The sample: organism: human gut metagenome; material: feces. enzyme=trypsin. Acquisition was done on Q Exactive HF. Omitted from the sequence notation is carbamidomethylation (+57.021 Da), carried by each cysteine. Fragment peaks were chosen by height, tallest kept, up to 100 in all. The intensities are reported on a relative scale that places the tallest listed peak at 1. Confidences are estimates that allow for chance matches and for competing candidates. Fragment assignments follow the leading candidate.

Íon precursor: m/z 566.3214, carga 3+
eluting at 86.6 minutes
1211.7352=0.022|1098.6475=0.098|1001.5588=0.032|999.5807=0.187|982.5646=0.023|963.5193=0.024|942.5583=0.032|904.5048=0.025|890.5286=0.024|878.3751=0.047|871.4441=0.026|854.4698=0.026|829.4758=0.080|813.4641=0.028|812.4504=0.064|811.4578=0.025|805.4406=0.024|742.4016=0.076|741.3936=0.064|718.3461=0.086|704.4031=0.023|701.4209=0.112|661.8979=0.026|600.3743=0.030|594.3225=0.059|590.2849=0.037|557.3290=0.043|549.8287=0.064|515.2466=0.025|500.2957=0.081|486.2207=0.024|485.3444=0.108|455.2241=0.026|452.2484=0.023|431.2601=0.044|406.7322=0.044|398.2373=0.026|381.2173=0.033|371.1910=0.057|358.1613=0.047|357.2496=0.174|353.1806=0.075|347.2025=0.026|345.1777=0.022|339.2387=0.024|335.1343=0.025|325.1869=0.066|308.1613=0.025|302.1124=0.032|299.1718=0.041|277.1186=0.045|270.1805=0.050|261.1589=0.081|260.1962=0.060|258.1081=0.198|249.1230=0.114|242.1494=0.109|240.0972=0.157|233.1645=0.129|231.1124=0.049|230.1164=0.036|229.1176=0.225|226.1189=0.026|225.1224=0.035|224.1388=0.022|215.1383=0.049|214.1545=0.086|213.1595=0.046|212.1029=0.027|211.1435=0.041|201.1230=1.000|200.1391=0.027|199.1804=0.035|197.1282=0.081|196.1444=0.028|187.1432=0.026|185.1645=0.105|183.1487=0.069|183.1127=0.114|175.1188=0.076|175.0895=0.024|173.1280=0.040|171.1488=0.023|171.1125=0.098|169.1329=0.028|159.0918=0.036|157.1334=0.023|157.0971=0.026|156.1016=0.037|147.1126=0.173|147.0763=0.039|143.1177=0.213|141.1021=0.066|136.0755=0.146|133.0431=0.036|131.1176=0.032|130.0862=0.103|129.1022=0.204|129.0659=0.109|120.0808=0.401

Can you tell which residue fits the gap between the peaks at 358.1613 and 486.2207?
Observed 128.0594, residue mass 128.0586, matched to glutamine (Q).

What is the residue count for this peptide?
Peptide length = 15 residues.

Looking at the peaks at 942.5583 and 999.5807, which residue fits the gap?
Peak-to-peak difference 57.0224; matches glycine (G), residue mass 57.0215.

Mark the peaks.
147.1126 = y1 +K; 260.1962 = y2 +L; 357.2496 = y3 +P; 485.3444 = y4 +K; 600.3743 = y5 +D; 701.4209 = y6 +T; 829.4758 = y7 +Q; 942.5583 = y8 +L; 999.5807 = y9 +G; 500.2957 = y9++; 1098.6475 = y10 +V; 549.8287 = y10++; 1211.7352 = y11 +I; 229.1176 = b2 +DL; 358.1613 = b3 +E; 486.2207 = b4 +Q; 129.1022 = y1-H2O; 130.0862 = y1-NH3; 339.2387 = y3-H2O; 811.4578 = y7-H2O; 812.4504 = y7-NH3; 406.7322 = y7-NH3++; 982.5646 = y9-NH3; 201.1230 = a2; 270.1805 = int IVG; 299.1718 = int GLQ; 345.1777 = int TDK; 353.1806 = int LEQ-H2O; 371.1910 = int LEQ; 398.2373 = int QIVG

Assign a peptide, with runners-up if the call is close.
DLEQIVGLQTDKPLK
Confidence: 99%
Alternatives: none found